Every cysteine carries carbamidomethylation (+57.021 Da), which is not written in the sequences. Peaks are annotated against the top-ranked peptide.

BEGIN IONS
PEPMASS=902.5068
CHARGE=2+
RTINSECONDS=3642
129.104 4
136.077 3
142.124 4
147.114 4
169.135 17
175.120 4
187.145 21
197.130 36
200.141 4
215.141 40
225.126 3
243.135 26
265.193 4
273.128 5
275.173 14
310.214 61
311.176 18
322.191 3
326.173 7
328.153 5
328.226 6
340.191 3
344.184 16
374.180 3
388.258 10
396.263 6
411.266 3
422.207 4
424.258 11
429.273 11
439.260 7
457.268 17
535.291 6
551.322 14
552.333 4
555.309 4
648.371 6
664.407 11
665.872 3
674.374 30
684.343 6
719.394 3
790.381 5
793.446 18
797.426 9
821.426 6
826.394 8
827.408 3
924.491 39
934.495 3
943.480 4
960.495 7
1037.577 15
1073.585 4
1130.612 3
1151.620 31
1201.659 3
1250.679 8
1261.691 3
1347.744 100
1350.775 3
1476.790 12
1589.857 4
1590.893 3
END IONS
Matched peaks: 129.104 y1-H2O, 136.077 immonium Y, 147.114 y1, 187.145 a2, 197.130 b2-H2O, 200.141 y2-H2O, 215.141 b2, 225.126 internal LE-H2O, 243.135 internal LE, 275.173 y3, 310.214 b3-H2O, 311.176 internal PVN, 326.173 internal EPV, 328.226 b3, 340.191 internal LEP, 344.184 internal TLE, 374.180 internal IME, 388.258 y4, 424.258 internal PVNI, 429.273 a4, 439.260 b4-H2O, 457.268 b4, 551.322 y5, 664.407 y6, 674.374 y12++, 684.343 internal PVNIME, 793.446 y7, 924.491 y8, 1037.577 y9, 1151.620 y10, 1250.679 y11, 1347.744 y12, 1476.790 y13, 1589.857 y14
Putative peptide: LTLEPVNIMELYLGAK [0.99]
Modified residues: none; Molecular formula: C83H138N18O24S; Precursor mass error: +7.7 ppm; Bonds covered: 13 of 15; Species: Homo sapiens; Residues the ladder does not order: L1-T2, G14-A15

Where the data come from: The sample was obtained from Homo sapiens. Which fragmentation method? HCD.